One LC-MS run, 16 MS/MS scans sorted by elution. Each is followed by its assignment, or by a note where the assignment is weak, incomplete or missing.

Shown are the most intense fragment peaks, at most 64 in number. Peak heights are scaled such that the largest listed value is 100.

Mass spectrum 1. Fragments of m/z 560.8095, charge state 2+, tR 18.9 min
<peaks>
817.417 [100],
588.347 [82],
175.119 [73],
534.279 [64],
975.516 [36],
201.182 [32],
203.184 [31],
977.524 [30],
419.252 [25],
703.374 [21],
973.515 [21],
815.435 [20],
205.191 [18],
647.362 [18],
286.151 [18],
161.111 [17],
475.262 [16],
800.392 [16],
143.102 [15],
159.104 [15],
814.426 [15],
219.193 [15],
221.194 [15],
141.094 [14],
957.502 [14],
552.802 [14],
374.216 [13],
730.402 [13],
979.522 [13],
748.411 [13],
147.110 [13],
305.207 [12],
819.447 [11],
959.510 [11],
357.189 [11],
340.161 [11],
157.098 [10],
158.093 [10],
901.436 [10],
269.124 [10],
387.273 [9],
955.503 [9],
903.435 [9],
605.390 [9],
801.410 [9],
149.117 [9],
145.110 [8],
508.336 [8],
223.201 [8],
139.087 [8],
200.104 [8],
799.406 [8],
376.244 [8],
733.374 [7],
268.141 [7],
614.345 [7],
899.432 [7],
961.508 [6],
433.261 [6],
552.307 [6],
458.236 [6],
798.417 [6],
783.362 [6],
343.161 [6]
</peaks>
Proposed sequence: no reliable match

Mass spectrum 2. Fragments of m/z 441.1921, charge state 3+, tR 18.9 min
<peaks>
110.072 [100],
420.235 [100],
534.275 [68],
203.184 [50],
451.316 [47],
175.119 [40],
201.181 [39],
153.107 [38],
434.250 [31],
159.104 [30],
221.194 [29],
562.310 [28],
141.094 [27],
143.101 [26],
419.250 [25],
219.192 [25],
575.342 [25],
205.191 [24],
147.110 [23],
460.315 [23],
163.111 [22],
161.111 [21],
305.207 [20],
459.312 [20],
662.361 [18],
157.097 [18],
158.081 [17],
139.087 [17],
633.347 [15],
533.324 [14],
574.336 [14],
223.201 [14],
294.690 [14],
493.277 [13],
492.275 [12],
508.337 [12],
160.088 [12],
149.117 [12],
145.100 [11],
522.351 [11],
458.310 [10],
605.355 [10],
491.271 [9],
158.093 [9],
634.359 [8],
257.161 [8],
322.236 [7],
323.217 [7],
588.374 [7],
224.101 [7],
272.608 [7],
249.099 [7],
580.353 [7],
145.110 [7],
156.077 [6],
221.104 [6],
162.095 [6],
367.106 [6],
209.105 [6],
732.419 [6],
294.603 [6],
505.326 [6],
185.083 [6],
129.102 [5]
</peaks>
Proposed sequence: not identified

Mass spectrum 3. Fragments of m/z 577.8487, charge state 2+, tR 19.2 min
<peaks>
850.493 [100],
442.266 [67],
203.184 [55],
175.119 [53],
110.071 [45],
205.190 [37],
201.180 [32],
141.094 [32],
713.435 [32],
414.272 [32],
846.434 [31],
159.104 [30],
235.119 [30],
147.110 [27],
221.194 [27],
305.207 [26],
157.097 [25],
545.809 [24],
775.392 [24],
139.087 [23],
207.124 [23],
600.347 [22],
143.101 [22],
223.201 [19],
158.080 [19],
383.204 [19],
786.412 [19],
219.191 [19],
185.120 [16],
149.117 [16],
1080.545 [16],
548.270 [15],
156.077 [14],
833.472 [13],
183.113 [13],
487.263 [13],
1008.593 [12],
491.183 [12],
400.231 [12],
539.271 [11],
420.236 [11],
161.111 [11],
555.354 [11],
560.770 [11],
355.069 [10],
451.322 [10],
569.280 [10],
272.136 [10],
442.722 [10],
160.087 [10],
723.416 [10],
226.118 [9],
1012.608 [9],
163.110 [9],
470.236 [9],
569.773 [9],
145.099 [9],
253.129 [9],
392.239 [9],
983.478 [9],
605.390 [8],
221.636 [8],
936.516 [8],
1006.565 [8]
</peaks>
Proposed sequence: (itraq8)-HLLSPQR (0.65)
Peaks accounted for: 442.266 (b1), 175.119 (y1), 110.071 (H immonium), 713.435 (y6), 414.272 (a1), 600.347 (y5), 383.204 (y3-NH3), 487.263 (y4), 400.231 (y3), 555.354 (b2), 470.236 (y4-NH3)

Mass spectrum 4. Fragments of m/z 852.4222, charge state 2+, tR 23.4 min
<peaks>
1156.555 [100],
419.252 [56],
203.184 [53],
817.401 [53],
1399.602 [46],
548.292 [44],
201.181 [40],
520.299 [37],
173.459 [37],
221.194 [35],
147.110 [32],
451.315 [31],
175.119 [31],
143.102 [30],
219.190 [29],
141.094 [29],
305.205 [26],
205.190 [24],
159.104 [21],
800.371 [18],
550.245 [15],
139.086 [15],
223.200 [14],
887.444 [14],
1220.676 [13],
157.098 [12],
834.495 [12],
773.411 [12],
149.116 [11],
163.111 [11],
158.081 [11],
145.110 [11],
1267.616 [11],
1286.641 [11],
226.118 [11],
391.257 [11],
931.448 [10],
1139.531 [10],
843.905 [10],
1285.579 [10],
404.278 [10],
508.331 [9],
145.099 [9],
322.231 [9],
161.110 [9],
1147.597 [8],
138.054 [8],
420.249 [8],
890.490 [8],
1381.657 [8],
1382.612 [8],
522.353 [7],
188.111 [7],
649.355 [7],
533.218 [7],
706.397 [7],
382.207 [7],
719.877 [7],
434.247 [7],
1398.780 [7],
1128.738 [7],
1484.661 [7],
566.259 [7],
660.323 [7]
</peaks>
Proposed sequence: (itraq8)-NEPQNPGINC(cam)TR (0.80)
Peaks accounted for: 1156.555 (y10), 419.252 (b1), 817.401 (y7), 548.292 (b2), 520.299 (a2), 175.119 (y1), 800.371 (y7-NH3), 550.245 (y4), 887.444 (b5), 773.411 (b4), 391.257 (a1), 931.448 (y8), 1139.531 (y10-NH3), 843.905 (parent-NH3^2), 1285.579 (y11), 533.218 (y4-NH3), 382.207 (internal NPGI)

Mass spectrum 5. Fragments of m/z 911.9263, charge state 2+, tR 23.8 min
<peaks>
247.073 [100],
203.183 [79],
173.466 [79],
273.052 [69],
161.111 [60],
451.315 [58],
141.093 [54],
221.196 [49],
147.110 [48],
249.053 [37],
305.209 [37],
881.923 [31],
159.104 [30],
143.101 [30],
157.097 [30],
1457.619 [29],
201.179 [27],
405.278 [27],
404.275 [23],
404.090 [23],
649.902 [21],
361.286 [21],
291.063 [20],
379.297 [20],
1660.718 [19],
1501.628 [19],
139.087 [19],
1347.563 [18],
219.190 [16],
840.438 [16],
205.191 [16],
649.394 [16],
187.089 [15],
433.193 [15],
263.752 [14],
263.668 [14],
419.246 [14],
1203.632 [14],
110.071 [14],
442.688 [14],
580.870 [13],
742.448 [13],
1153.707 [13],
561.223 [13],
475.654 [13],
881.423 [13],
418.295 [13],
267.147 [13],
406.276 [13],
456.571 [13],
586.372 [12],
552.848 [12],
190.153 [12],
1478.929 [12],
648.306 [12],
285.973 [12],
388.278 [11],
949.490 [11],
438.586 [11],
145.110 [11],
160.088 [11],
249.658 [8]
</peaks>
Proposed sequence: no peptide assigned

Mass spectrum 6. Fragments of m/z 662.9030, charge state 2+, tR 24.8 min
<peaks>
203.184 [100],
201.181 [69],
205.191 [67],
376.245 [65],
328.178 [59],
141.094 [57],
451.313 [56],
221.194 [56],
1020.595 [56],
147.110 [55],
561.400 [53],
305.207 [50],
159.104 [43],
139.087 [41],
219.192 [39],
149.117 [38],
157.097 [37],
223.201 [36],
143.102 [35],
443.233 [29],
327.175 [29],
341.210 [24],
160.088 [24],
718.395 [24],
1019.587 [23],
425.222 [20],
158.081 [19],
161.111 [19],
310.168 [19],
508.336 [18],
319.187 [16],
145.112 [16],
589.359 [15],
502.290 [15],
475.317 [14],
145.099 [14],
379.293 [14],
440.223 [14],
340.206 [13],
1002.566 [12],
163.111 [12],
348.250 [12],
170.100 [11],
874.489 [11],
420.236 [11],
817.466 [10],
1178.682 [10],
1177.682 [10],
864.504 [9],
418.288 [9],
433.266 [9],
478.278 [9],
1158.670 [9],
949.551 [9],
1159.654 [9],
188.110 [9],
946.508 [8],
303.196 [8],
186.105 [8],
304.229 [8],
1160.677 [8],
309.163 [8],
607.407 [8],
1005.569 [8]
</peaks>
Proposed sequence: (itraq8)-LGNEVGK(itraq8) (0.65)
Peaks accounted for: 451.313 (y1), 718.395 (b4), 508.336 (y2), 589.359 (b3), 475.317 (b2), 874.489 (b6), 817.466 (b5), 418.288 (b1), 607.407 (y3)

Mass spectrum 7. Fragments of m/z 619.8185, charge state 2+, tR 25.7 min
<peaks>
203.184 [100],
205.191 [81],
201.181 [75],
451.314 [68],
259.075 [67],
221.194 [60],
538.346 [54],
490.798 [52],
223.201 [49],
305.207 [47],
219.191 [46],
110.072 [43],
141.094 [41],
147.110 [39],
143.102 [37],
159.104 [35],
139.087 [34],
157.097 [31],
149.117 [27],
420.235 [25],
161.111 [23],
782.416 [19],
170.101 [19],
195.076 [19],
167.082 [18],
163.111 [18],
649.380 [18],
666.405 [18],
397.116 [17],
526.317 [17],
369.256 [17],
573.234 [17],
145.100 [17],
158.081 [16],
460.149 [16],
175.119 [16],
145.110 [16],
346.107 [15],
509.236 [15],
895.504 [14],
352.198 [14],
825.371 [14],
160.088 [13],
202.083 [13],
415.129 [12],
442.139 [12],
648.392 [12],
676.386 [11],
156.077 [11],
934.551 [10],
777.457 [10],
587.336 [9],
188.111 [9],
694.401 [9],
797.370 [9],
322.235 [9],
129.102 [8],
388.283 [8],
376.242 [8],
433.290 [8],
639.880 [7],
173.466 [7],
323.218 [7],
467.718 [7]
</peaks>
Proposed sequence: no confident match

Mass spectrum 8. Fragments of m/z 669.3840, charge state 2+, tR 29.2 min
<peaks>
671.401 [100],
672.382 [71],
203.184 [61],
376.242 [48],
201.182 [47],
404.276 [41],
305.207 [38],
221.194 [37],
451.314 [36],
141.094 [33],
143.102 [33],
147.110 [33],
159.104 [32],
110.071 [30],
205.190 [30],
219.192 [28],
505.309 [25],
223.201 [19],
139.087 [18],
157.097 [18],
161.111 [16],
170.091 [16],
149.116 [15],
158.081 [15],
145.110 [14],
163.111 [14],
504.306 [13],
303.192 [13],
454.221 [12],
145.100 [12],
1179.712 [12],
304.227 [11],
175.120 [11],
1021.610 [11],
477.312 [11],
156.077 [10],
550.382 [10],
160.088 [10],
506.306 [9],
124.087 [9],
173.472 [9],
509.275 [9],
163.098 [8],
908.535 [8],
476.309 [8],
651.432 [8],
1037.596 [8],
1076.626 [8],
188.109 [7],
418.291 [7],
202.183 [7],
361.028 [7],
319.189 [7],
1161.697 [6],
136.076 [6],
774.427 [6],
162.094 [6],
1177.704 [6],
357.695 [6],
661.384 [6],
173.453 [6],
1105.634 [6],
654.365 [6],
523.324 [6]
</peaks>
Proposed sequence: unassigned

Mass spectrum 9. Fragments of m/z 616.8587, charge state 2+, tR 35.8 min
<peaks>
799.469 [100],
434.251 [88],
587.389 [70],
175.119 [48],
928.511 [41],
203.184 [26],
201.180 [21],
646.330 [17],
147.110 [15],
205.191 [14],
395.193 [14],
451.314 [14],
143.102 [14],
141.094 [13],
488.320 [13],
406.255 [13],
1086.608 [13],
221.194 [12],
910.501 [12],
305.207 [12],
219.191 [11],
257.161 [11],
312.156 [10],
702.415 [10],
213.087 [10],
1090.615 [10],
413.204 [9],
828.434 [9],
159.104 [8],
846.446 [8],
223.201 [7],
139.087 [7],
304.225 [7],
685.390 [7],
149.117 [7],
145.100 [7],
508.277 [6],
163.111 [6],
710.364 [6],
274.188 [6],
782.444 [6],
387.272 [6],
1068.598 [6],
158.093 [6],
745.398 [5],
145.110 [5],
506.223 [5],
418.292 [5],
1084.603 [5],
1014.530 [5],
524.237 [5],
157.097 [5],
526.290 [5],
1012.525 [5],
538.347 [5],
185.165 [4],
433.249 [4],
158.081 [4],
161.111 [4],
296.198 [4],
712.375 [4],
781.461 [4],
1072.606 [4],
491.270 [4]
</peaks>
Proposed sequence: (itraq8)-EPDVTIVR (0.99)
Molecular formula: C47[13C]7H93N14[15N]O17
Share of listed intensity explained: 42%
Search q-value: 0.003
Peaks accounted for: 799.469 (y7), 587.389 (y5), 175.119 (y1), 646.330 (b3), 488.320 (y4), 257.161 (y2-NH3), 312.156 (internal PDV), 702.415 (y6), 213.087 (internal PD), 413.204 (internal PDVT), 828.434 (b5-H2O), 846.446 (b5), 685.390 (y6-NH3), 274.188 (y2), 782.444 (y7-NH3), 387.272 (y3), 158.093 (y1-NH3), 745.398 (b4), 526.290 (internal PDVTI), 781.461 (y7-H2O)

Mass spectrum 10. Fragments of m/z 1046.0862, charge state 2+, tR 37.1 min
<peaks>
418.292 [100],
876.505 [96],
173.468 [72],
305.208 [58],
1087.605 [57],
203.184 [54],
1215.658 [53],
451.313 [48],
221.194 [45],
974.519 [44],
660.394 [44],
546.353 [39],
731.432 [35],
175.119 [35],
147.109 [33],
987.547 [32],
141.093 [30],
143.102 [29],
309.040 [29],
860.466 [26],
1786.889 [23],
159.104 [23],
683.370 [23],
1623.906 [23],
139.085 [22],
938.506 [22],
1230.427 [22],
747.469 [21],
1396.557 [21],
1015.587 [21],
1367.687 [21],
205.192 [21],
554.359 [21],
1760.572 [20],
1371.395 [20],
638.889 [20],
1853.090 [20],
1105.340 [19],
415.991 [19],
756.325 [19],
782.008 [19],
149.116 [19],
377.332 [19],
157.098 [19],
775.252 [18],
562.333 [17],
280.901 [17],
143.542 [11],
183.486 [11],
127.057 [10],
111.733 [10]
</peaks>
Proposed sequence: (itraq8)-IQNAENIQPAEQK(itraq8) (0.95)
Molecular formula: C76[13C]14H151N25[15N]2O29
Share of listed intensity explained: 37%
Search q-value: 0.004
Peaks accounted for: 418.292 (b1), 876.505 (y5), 1087.605 (b7), 1215.658 (b8), 451.313 (y1), 974.519 (b6), 660.394 (b3), 546.353 (b2), 731.432 (b4), 987.547 (y6-NH3), 860.466 (b5)

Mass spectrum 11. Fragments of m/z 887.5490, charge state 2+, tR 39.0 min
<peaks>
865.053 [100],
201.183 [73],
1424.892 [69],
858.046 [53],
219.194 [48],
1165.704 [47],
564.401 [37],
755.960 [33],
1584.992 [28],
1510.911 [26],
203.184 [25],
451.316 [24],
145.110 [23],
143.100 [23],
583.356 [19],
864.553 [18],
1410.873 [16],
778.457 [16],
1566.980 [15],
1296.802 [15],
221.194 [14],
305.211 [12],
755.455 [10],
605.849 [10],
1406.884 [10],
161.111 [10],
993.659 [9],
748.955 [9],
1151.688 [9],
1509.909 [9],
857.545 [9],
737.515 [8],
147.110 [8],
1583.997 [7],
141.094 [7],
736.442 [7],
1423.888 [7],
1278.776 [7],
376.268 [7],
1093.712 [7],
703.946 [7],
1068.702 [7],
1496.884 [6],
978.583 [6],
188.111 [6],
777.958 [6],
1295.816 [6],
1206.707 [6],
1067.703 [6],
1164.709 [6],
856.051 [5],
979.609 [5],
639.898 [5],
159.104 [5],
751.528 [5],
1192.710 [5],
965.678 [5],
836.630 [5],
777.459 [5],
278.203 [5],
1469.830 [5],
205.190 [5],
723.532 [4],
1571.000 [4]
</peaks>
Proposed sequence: unidentified

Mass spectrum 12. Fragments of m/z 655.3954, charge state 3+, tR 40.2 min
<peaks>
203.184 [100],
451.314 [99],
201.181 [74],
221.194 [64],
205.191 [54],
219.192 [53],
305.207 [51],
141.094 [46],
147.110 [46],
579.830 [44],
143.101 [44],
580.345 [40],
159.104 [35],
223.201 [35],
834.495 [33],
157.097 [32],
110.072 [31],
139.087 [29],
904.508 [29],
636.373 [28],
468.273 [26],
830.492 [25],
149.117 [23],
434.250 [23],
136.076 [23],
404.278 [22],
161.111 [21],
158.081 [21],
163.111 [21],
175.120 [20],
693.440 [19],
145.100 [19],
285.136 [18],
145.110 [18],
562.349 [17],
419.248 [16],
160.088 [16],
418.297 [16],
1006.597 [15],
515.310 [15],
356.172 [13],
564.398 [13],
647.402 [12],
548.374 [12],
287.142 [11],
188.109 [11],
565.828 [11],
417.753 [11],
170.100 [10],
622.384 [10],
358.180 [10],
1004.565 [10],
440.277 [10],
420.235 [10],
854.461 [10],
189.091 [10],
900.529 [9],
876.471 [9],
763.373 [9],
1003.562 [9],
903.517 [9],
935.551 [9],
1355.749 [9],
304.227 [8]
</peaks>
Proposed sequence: (itraq8)-YK(itraq8)EELIEK(itraq8) (0.70)
Peaks accounted for: 451.314 (y1), 579.830 (b4^2), 636.373 (b5^2), 468.273 (b1), 136.076 (Y immonium), 693.440 (y3), 562.349 (y2-H2O), 515.310 (b3^2), 440.277 (a1)

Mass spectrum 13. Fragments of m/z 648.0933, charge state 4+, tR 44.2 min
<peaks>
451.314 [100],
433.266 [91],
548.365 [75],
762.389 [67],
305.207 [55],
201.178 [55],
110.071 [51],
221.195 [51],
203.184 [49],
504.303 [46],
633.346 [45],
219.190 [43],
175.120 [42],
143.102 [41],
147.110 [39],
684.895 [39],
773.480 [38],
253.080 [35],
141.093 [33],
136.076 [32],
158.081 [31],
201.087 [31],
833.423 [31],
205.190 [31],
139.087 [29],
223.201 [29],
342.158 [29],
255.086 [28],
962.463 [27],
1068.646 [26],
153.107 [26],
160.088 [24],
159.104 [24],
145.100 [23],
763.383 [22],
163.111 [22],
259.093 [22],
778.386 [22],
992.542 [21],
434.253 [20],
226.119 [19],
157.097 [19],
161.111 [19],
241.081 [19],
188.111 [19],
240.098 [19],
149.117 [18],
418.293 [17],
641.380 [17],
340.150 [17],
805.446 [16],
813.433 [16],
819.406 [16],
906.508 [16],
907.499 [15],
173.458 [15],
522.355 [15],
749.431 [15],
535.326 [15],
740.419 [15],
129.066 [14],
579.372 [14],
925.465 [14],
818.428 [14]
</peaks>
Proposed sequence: (itraq8)-QAEEAEEQSNTNLSK(itraq8)FR (0.75)
Peaks accounted for: 433.266 (b1), 762.389 (b4), 504.303 (b2), 633.346 (b3), 175.120 (y1), 833.423 (b5), 962.463 (b6), 1068.646 (y6)

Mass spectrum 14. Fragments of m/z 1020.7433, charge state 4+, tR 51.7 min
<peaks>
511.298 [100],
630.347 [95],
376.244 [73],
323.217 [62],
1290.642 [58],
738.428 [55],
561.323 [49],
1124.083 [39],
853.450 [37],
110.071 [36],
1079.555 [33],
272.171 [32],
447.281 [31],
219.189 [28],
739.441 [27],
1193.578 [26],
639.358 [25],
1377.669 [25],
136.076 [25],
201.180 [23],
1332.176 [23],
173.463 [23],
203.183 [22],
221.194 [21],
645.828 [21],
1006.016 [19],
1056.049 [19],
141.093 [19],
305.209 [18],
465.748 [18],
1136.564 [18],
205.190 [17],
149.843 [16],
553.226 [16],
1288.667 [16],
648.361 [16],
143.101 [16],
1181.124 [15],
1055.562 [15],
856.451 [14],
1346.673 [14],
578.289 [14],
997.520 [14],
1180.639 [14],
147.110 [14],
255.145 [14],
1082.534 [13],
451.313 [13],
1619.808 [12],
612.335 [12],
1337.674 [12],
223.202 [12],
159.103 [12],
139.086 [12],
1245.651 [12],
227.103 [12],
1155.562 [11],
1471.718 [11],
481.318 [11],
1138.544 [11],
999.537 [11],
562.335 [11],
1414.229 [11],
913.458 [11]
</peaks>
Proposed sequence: no reliable match

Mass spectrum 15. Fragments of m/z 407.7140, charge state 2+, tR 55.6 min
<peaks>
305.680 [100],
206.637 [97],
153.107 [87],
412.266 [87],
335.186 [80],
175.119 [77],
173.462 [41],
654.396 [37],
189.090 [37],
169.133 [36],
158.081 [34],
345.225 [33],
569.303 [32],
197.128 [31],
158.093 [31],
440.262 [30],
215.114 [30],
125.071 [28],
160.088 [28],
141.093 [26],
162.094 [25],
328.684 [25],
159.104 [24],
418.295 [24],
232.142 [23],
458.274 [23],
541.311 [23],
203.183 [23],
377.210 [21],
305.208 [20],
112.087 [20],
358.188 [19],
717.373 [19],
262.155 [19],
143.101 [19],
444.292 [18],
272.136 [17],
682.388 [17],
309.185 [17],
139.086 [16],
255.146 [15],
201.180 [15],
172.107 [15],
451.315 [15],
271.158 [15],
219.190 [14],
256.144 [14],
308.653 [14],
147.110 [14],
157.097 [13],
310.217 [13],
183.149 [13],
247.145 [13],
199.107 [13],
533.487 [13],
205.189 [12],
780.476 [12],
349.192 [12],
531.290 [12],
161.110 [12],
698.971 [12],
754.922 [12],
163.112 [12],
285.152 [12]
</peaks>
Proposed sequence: unassigned

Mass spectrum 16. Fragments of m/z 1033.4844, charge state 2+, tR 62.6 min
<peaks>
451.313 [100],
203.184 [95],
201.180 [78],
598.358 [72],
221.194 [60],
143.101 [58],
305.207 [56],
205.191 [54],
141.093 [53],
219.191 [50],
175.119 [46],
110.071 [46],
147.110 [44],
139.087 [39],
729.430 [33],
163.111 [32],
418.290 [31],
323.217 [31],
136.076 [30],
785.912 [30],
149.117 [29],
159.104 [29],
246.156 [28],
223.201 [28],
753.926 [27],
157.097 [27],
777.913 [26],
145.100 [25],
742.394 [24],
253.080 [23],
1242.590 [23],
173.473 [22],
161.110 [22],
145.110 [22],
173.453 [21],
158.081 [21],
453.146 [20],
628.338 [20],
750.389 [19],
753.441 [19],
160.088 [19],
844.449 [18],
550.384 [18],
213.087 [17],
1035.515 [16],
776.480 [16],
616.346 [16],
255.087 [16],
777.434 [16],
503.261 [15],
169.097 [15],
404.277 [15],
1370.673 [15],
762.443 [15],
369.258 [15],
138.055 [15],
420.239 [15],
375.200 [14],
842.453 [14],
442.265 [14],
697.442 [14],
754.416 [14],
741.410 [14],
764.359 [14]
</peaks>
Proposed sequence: not identified

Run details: The sample under study is from Sus scrofa domesticus. Sample conditions: run type: fraction series; strain: Duroc x Landrace x Large White crossbred; material: longissimus dorsi skeletal muscle; multiplexed diets: control (1.31% lysine), lysine deficiency (0.83% lysine), lysine rescue, pooled reference; fraction: 8. The digest was prepared with trypsin. Spectra were acquired by HCD fragmentation; the instrument was Orbitrap Fusion.